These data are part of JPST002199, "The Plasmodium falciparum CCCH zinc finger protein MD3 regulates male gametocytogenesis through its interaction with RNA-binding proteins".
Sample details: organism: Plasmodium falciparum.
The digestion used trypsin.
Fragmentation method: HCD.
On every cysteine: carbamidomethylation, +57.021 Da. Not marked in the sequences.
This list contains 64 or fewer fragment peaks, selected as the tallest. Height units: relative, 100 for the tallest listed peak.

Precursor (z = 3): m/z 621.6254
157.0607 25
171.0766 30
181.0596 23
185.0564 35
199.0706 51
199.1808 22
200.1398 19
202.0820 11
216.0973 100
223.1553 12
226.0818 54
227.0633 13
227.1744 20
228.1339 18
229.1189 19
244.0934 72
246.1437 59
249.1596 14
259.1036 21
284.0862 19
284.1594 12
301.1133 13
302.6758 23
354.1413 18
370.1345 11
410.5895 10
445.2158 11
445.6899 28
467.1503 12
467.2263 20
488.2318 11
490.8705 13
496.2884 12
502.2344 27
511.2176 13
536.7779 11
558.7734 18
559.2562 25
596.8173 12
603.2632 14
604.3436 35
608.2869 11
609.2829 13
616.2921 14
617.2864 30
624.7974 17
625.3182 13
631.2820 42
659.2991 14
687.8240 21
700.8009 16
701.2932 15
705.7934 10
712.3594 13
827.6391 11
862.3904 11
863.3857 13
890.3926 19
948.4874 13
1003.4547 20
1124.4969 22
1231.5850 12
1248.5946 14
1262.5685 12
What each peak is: 246.14 (y2), 496.29 (y4), 712.36 (y6), 948.49 (y8), 1248.59 (y11), 624.80 (y11²⁺), 244.09 (b2), 301.11 (b3), 228.13 (y2-H2O), 229.12 (y2-NH3), 558.77 (y10-H2O²⁺), 616.29 (y11-NH3²⁺), 226.08 (b2-H2O), 227.06 (b2-NH3), 284.09 (b3-NH3), 370.13 (b4-H2O), 216.10 (a2), 259.10 (internal GSN), 354.14 (internal SEH), 467.23 (internal SEHI)
Possible sequences:
1. NEGSNINGEHVSEHILN [0.99]
Molecular formula: C76H119N25O30; Intensity explained: 39%; Backbone bonds with an ion: 7 of 16; Measured neutral mass: 1861.854 Da; Residues whose order the peaks leave open: N1-E2, S4-I6, N7-E9, H10-V11, S12-E13, H14-I15, L16-N17